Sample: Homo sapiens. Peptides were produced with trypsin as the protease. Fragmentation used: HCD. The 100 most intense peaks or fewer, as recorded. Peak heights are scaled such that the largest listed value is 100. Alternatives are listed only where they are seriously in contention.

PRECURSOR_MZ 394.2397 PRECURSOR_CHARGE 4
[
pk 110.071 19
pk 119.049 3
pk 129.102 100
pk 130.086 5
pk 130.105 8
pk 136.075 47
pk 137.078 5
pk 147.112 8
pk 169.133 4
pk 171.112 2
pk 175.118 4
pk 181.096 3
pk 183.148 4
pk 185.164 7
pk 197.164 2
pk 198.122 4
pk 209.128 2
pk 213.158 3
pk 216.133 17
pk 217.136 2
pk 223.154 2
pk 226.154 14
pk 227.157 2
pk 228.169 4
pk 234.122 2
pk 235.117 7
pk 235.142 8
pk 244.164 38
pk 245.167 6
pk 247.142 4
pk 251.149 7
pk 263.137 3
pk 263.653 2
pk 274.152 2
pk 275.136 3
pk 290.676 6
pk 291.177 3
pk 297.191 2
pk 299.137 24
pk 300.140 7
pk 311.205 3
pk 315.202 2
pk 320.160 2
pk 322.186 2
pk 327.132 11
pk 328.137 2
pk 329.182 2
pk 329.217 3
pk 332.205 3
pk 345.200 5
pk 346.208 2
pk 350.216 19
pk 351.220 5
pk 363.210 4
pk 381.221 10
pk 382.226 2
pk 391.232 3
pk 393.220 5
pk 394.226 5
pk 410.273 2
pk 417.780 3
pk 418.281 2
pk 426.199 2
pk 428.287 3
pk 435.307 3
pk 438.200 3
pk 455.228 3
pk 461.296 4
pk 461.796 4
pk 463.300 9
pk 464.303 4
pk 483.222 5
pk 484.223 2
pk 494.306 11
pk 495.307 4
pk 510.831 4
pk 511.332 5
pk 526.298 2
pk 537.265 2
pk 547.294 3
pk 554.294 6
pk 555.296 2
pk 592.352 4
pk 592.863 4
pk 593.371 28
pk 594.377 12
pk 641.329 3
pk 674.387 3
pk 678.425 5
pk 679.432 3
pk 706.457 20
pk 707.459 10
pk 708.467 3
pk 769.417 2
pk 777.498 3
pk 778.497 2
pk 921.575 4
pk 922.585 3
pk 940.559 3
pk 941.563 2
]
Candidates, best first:
1. VKYYVSKIVIHPK	confident
Modified residues: none
Chemical formula: C77H124N18O17
Mass error: -6.0 ppm
Explained intensity: 67%
Cleavages seen: 11 of 12
Species: Homo sapiens
Order not fixed by the main ion series: V1-K2
Labelled peaks:
147.112 y1
244.164 y2
381.221 y3
494.306 y4
593.371 y5
297.191 y5++
706.457 y6
417.780 y7++
921.575 y8
461.296 y8++
510.831 y9++
592.352 y10++
228.169 b2
391.232 b3
554.294 b4
129.102 y1-H2O
130.086 y1-NH3
226.154 y2-H2O
363.210 y3-H2O
537.265 b4-NH3
526.298 a4
311.205 int SKI-H2O
315.202 int VSK
329.217 int SKI
350.216 int VIH
426.199 int YYV
428.287 int VSKI
455.228 int KYY
463.300 int IVIH
110.071 immonium H
136.075 immonium Y
130.105 y1-H2O M+1
137.078 immonium Y M+1
227.157 y2-H2O M+1
245.167 y2 M+1
351.220 int VIH M+1
382.226 y3 M+1
418.281 y7++ M+1
461.796 y8++ M+1
464.303 int IVIH M+1
495.307 y4 M+1
511.332 y9++ M+1
555.296 b4 M+1
594.377 y5 M+1
707.459 y6 M+1
708.467 y6 M+2
922.585 y8 M+1